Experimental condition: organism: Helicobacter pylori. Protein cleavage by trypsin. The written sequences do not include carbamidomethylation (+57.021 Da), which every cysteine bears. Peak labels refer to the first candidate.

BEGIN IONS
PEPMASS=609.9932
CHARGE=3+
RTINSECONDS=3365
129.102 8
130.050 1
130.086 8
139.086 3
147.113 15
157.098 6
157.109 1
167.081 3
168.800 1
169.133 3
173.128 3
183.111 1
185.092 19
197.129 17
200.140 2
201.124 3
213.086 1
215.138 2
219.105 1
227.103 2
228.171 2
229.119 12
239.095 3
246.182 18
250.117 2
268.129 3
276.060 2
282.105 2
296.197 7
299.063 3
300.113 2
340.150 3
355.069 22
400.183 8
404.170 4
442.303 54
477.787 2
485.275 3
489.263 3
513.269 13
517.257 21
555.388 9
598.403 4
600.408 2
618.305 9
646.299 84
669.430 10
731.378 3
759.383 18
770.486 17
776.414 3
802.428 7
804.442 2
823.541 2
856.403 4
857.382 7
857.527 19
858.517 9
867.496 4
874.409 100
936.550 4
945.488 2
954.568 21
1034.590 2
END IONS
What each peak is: y1 +K = 147.113, y2 +V = 246.182, y3++ +V = 173.128, y4 +P = 442.303, y5 +I = 555.388, y6 +N = 669.430, y9 +PST = 954.568, y9++ = 477.787, b3 +RCS = 404.170, b4 +L = 517.257, b5 +E = 646.299, b6 +L = 759.383, b7 +D = 874.409, y1-H2O = 129.102, y1-NH3 = 130.086, y2-H2O = 228.171, y9-H2O = 936.550, b2-NH3 = 300.113, b7-H2O = 856.403, b7-NH3 = 857.382, a4 = 489.263, a5 = 618.305, internal-PS-CO = 157.098, internal-PS-H2O = 167.081, internal-PV-CO = 169.133, internal-SL-H2O = 183.111, internal-PS = 185.092, internal-PV = 197.129, internal-SL = 201.124, internal-DP = 213.086, internal-LD = 229.119, internal-PVV = 296.197, internal-PSTN = 400.183, internal-PSTNI = 513.269
Hits:
1. RCSLELDPSTNIPVVK (near certain, 99%)
Mods: only the fixed ones; Matched intensity: 79%; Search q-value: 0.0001; Precursor neutral mass: 1826.958 Da